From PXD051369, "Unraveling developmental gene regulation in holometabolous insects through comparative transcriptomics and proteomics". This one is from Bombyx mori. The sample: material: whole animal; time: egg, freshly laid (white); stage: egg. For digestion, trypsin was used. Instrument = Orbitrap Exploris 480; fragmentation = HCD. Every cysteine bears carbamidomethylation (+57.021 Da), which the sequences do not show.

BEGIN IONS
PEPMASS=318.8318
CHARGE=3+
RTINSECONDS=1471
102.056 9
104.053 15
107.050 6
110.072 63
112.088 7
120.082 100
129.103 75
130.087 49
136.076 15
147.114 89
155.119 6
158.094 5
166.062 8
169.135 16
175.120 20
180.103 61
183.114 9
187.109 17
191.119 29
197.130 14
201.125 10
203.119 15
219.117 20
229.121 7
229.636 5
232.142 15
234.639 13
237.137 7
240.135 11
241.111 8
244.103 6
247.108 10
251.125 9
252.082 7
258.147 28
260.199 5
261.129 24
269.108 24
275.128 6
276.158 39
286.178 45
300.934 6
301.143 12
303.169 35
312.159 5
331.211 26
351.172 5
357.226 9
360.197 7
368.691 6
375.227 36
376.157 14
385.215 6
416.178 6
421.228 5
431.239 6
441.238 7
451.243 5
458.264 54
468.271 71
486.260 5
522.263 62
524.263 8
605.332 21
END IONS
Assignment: AFMHHVGR
Est. probability: 0.99
Molecular formula: C42H63N15O9S; Intensity explained: 34%; Backbone bonds with an ion: 6 of 7; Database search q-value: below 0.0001; From protein: Bm44 (Bm44, Q75RW2); Location: 136-143; Taxon: Bombyx mori; Observed mass: 953.474 Da; Order taken from the database: A1-F2
What each peak is:
Imm-M: 104.053
Imm-H: 110.072
Imm-R-NH3: 112.088
Imm-F: 120.082
y1-NH3+: 158.094
y1+: 175.120
a2+: 191.119
b2+: 219.117
y2+: 232.142
y4++: 234.639
y5++: 303.169
y3+: 331.211
y6++: 368.691
internal FMH: 416.178
y4-NH3+: 451.243
y4+: 468.271
y5+: 605.332